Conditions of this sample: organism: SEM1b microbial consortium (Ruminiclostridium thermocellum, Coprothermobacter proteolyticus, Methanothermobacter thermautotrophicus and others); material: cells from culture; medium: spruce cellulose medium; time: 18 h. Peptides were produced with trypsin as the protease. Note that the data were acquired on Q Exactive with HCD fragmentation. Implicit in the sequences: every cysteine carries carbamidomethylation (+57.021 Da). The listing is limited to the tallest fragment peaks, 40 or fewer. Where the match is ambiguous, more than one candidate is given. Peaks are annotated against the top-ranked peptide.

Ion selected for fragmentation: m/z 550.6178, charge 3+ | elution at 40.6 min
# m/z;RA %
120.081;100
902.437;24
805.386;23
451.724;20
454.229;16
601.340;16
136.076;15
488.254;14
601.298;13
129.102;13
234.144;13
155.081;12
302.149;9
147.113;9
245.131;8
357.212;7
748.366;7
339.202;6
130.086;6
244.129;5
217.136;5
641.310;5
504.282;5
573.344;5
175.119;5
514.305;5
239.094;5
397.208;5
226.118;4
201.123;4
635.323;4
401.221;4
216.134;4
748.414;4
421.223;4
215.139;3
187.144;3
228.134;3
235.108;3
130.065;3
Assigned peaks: 120.081 immonium F, 902.437 y8, 805.386 y7, 451.724 y8++, 454.229 y4, 601.340 b5, 136.076 immonium Y, 488.254 b4, 601.298 y5, 129.102 y1-H2O, 234.144 y2, 155.081 internal-PG, 302.149 internal-FPG, 147.113 y1, 245.131 internal-IM, 357.212 b3, 748.366 y6, 339.202 b3-H2O, 130.086 y1-NH3, 244.129 b2, 217.136 internal-IM-CO, 573.344 a5, 397.208 y3, 226.118 b2-H2O, 216.134 a2
Interpretation: DKIMIFPGFFGYSK, very strong
PTMs: none
Molecular formula: C81H116N16O19S
Monoisotopic mass: 1648.8323 Da
Matched intensity: 86%
Bond coverage: 12 of 13
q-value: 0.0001
Species: Acetivibrio thermocellus
Neutral mass: 1648.832 Da
Order not fixed by the main ion series: D1-K2